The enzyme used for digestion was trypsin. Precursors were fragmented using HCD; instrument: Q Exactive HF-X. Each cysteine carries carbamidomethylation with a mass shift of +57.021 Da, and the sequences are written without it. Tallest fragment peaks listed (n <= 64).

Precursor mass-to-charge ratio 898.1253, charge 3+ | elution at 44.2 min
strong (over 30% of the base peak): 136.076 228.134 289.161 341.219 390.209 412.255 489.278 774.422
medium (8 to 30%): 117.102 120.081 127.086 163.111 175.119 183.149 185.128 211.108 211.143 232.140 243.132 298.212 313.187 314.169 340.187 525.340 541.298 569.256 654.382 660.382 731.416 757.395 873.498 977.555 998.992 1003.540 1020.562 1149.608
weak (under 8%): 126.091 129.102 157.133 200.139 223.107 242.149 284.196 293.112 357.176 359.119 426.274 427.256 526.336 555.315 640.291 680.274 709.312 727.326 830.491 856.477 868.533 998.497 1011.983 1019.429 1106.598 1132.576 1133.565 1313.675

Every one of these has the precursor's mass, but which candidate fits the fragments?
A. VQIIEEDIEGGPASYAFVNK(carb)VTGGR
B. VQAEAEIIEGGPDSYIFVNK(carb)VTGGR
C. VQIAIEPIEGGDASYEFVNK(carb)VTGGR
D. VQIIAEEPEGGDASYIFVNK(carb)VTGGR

C.

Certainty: probable
Interpreted peaks:
120.081	imm(F)
136.076	imm(Y)
157.133	int(IA-CO)
175.119	y1
183.149	int(PI-CO)
185.128	int(IA)
200.139	a2
211.108	b2-NH3
211.143	int(PI)
228.134	b2
232.140	y2
242.149	int(QI)
243.132	int(IE)
289.161	y3
293.112	int(YE)
298.212	int(IAI)
313.187	int(QIA)
314.169	int(AIE)
340.187	int(IEP)
341.219	b3
357.176	int(IEGG)
359.119	int(EGGD)
390.209	y4
412.255	b4
426.274	int(QIAI)
427.256	int(IAIE)
489.278	y5
525.340	b5
569.256	int(PIEGGD)
654.382	b6
660.382	y6
757.395	y7-NH3
774.422	y7
873.498	y8
1003.540	y9-NH3
1020.562	y9
1132.576	y10-NH3
1149.608	y10